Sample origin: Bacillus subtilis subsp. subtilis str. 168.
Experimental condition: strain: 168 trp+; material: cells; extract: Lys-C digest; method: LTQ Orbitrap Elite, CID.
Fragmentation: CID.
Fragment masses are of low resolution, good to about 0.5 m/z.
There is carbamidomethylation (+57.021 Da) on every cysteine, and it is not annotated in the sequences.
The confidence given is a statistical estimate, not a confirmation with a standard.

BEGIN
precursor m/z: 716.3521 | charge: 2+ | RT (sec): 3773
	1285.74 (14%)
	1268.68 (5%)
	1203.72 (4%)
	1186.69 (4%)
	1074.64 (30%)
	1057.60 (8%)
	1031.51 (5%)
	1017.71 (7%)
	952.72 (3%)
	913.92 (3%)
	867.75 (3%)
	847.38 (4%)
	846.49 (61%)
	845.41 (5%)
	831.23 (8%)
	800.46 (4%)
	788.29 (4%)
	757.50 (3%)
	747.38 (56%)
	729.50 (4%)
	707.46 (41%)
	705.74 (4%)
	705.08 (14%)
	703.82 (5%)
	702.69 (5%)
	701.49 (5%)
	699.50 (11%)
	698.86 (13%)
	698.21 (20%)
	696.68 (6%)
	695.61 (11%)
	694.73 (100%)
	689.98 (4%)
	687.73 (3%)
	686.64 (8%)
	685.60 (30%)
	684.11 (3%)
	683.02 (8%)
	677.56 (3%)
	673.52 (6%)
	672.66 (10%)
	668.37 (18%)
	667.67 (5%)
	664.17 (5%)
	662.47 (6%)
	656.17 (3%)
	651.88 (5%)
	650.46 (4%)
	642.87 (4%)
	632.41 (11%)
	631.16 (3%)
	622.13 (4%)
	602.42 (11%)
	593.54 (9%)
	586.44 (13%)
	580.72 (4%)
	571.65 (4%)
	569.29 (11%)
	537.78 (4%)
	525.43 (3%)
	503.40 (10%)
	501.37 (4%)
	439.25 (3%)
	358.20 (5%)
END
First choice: DLEGK[Carbamyl]VDEEQVK, 90%
Calculated mass: 1430.6889 Da
Precursor error: +0.5 ppm
Neutral mass: 1430.690 Da
Stretches of unproven order: D1-L2, E9-V11
Fragment assignments:
  503.40 y4
  632.41 y5
  747.38 y6
  846.49 y7
  1017.71 y8
  1074.64 y9
  1203.72 y10
  602.42 y10^2
  358.20 b3
  586.44 b5
  685.60 b6
  800.46 b7
  1285.74 b11
  729.50 y6-H2O
  1057.60 y9-NH3
  593.54 y10-H2O^2
  569.29 b5-NH3
  668.37 b6-NH3
  1268.68 b11-NH3
  707.46 parent-H2O^2
  686.64 b6 13C
  847.38 y7 13C